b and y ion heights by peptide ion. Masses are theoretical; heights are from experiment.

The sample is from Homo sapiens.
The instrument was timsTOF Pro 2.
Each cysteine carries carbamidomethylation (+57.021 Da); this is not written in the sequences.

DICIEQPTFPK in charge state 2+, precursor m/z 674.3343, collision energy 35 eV
244.166 787 y2
389.149 780 b3
391.234 595 y3
492.282 985 y4
502.233 841 b4
589.334 622 y5
631.276 951 b5
717.393 958 y6
759.334 759 b6
846.436 452 y7
959.520 602 y8
1104.503 828 b9
1119.550 999 y9

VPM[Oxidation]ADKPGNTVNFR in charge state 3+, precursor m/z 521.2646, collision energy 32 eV
344.164 451 b3
415.201 558 b4
436.230 510 y3
452.735 538 y8++
463.724 579 b9++
514.247 48 b10++
516.783 696 y9++
535.299 362 y4
574.296 438 y10++
609.815 586 y11++
636.346 544 y5
683.333 999 y12++
731.859 207 y13++
750.389 472 y6
807.411 582 y7
904.464 740 y8
1032.558 320 y9
1147.585 258 y10

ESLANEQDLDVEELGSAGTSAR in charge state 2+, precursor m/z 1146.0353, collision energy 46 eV
434.236 668 y4
491.257 734 y5
515.246 701 b5
562.294 767 y6
644.289 464 b6
649.326 546 y7
706.348 999 y8
819.432 486 y9
887.374 381 b8
948.474 756 y10
1000.458 822 b9
1077.517 596 y11
1214.554 673 b11
1404.697 541 y14

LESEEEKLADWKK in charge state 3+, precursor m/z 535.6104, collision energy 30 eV
380.721 849 y6++
459.209 373 b4
461.287 271 y3
509.290 863 y8++
573.811 892 y9++
576.314 354 y4
638.333 650 y10++
647.351 829 y5
681.849 810 y11++
717.294 587 b6
729.859 601 b12++
746.370 999 y12++
760.435 301 y6
888.530 500 y7
1017.573 388 y8

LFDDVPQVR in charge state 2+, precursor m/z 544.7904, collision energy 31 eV
261.160 526 b2
274.187 31 y2
376.187 387 b3
402.246 273 y3
491.214 448 b4
499.299 693 y4
590.282 287 b5
598.367 334 y5
687.335 451 b6
713.394 899 y6
828.421 999 y7
975.489 276 y8

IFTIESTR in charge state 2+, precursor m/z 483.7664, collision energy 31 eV
261.160 170 b2
276.167 175 y2
362.207 210 b3
363.199 265 y3
492.241 363 y4
605.325 349 y5
706.373 999 y6
853.441 393 y7

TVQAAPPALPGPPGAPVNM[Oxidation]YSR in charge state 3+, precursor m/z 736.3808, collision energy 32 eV
329.182 365 b3
400.219 819 b4
471.256 713 b5
602.793 752 y11++
679.830 999 y13++
849.483 713 b9
868.943 320 y17++
1010.472 275 y9
1107.525 640 y10
1358.652 668 y13

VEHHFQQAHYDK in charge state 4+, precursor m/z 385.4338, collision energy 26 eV
262.140 570 y2
366.177 679 b3
425.203 224 y3
562.262 410 y4
633.299 999 y5
761.358 520 y6
778.363 310 b6
889.416 506 y7

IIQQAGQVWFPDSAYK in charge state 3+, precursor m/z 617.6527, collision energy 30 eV
355.234 301 b3
483.293 550 b4
554.330 815 b5
556.774 668 y9++
611.351 428 b6
739.410 836 b7
812.891 800 y14++
838.478 999 b8
1013.473 795 y8
1024.557 438 b9
1297.621 357 y11